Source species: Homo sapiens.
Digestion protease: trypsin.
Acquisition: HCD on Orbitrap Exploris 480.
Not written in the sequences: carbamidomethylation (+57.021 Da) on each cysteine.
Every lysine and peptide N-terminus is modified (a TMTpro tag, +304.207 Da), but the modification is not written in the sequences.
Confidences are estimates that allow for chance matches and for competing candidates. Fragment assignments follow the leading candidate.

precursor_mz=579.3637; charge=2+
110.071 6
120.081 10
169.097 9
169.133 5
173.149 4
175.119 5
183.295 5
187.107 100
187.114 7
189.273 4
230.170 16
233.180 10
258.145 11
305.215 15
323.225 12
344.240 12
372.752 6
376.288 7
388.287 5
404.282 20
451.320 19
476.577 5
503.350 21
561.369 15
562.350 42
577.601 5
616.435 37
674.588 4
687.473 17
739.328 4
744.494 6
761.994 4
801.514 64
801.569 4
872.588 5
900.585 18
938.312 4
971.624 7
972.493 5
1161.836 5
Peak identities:
m/z 187.11: y2 +PA
m/z 258.15: y3 +A
m/z 404.28: b1 +V
m/z 503.35: b2 +V
m/z 616.44: b3 +L
m/z 687.47: b4 +A
m/z 744.49: b5 +G
m/z 801.51: b6 +G
m/z 900.59: b7 +V
m/z 971.62: b8 +A
m/z 169.10: y2-18
m/z 376.29: a1
m/z 872.59: a7
m/z 305.22: intact tag
Peptide matches:
1. VVLAGGVAPA (almost certain, 99%)
Formula: C47[13C]7H93N11[15N]2O14; Calculated mass: 1156.7140 Da; Mass error: -1.0 ppm; Explained intensity: 60%; Bonds covered: 8 of 9; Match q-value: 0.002; Protein's organism: Homo sapiens; Precursor neutral mass: 1156.713 Da; Termini: one end was not made by the enzyme; Stretches of unproven order: P9-A10